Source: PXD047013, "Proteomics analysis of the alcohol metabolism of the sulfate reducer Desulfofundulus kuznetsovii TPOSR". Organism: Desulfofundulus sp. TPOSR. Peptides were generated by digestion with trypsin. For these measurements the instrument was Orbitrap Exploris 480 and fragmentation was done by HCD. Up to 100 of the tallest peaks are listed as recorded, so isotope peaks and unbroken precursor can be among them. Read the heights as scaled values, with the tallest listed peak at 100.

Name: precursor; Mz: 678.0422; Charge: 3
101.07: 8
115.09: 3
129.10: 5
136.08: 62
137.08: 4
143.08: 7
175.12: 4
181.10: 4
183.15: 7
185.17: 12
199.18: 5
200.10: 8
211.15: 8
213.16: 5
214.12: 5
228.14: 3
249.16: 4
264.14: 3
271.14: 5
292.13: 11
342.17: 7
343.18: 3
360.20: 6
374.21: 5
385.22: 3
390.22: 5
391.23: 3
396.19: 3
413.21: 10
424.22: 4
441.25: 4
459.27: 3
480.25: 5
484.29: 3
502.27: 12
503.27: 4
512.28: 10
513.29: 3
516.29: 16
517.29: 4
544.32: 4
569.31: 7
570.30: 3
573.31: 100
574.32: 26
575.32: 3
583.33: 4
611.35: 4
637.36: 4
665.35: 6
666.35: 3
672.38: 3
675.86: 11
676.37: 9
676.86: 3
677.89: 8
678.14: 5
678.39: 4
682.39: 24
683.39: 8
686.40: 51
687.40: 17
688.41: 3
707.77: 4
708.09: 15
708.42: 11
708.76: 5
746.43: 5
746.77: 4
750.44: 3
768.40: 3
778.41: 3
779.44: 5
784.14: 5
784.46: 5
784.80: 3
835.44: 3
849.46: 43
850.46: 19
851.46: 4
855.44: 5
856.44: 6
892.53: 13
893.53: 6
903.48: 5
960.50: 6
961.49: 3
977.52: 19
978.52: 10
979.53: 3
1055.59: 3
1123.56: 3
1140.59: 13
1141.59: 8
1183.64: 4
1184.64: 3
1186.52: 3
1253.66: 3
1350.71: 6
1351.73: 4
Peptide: AAAQAVGLPLYQYLGGVNAR, confident, 99%
Mods: none | Molecular formula: C92H146N26O26 | Calculated mass: 2031.0902 Da | Precursor error: +7.2 ppm | Explained intensity: 77% | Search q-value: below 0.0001 | Protein match: Enolase (eno, A0A1M6C4K1) | Protein positions: 122-141 | Observed mass: 2031.105 Da
Annotated peaks:
101.07 → immonium Q
115.09 → a(2)
136.08 → immonium Y
137.08 → immonium Y isotope
143.08 → b(2)
175.12 → y(1)
183.15 → int(LP-CO)
200.10 → int(AQ)
211.15 → int(LP)
214.12 → b(3)
228.14 → int(AVG)
264.14 → int(YQ-CO)
271.14 → int(AAQ)
292.13 → int(YQ)
342.17 → b(4)
343.18 → b(4) isotope
360.20 → y(3)
374.21 → int(PLY)
385.22 → a(5)
396.19 → b(5)-NH3
413.21 → b(5)
459.27 → y(4)
502.27 → int(PLYQ)
503.27 → int(PLYQ) isotope
512.28 → b(6)
513.29 → b(6) isotope
516.29 → y(5)
569.31 → b(7)
573.31 → y(6)
574.32 → y(6) isotope
575.32 → y(6) 2nd isotope
675.86 → y(12)^2+
676.37 → y(12)^2+ isotope
676.86 → y(12)^2+ 2nd isotope
682.39 → b(8)
683.39 → b(8) isotope
686.40 → y(7)
687.40 → y(7) isotope
688.41 → y(7) 2nd isotope
778.41 → int(PLYQYL)
779.44 → b(9)
849.46 → y(8)
850.46 → y(8) isotope
892.53 → b(10)
893.53 → b(10) isotope
960.50 → y(9)-NH3
961.49 → y(9)-NH3 isotope
977.52 → y(9)
978.52 → y(9) isotope
979.53 → y(9) 2nd isotope
1055.59 → b(11)
1123.56 → y(10)-NH3
1140.59 → y(10)
1141.59 → y(10) isotope
1183.64 → b(12)
1184.64 → b(12) isotope
1253.66 → y(11)
1350.71 → y(12)
1351.73 → y(12) isotope